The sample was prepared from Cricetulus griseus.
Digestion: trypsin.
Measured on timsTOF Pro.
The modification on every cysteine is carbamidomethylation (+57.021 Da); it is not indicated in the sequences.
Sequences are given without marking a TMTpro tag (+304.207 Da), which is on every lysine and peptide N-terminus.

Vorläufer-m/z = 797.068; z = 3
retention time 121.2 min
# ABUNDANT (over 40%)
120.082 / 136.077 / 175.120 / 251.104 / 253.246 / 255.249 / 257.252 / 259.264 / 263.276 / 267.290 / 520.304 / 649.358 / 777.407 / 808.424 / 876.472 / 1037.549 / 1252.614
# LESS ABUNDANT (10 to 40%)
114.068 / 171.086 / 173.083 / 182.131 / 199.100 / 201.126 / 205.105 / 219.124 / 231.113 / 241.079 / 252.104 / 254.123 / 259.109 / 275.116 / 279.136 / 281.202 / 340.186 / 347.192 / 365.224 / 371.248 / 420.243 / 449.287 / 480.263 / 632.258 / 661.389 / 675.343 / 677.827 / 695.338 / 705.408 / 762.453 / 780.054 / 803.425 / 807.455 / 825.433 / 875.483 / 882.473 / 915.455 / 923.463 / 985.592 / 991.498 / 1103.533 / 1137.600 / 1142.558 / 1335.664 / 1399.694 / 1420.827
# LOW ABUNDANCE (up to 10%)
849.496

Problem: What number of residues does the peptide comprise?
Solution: 18 residues.

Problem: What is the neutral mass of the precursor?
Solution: 2388.182 Da, the result of (m/z minus 1.00728) times 3.

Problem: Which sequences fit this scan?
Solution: SQEQVDNFTLDINTAYAR
Chance of being right: 99%

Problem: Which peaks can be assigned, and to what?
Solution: 120.08: imm. F, 136.08: imm. Y, 175.12: y1, 480.26: y4, 520.30: b2, 649.36: b3, 695.34: y6, 777.41: b4, 808.42: y7, 876.47: b5, 923.46: y8, 991.50: b6, 1137.60: y10, 1252.61: b8, 1335.66: b9-H2O

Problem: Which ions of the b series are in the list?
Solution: b2, b3, b4, b5, b6 and b8.